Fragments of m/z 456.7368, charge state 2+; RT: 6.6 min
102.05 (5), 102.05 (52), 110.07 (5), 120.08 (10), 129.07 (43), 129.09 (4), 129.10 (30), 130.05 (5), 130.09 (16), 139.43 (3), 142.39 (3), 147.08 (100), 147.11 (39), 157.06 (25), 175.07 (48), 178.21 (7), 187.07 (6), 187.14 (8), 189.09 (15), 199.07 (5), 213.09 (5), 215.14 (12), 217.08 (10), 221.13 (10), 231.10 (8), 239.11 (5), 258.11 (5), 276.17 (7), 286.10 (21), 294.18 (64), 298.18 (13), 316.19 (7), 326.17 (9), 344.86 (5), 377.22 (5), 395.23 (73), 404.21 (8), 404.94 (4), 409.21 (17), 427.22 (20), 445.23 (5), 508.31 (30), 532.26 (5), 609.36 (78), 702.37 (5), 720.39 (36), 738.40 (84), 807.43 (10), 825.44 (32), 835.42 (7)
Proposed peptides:
- SSETLTFK: almost certain, 99%
Calculated mass: 911.4600 Da | Precursor error: -1.1 ppm | Matched intensity: 83% | Bonds covered: 7 of 7
Peak assignments: y1 at 147.11, y2 at 294.18, y3 at 395.23, y4 at 508.31, y5 at 609.36, y6 at 738.40, y7 at 825.44, b2 at 175.07, y1-18 at 129.10, y1-17 at 130.09, y2-18 at 276.17, y3-18 at 377.22, y6-18 at 720.39, y7-18 at 807.43, y7-18^2+ at 404.21, b2-18 at 157.06, b3-18 at 286.10, a2 at 147.08, int(TL-28) at 187.14, int(SE-28) at 189.09, int(SE-18) at 199.07, int(ET-18) at 213.09, int(TL) at 215.14, int(SE) at 217.08, int(ET) at 231.10, int(TLT-18) at 298.18, int(TLT) at 316.19, imm E at 102.05, imm F at 120.08

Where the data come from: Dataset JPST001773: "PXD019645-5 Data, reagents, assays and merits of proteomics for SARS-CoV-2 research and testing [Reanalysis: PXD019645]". Deep-scale proteomes of cell line models used in SARS-CoV-2 research (Calu-3, Caco-2, ACE2-transfected A549, Vero E6) and proteome changes upon viral infection of Vero E6 cells, reanalysed here. For digestion, trypsin was used. For these measurements the instrument was Orbitrap Fusion Lumos.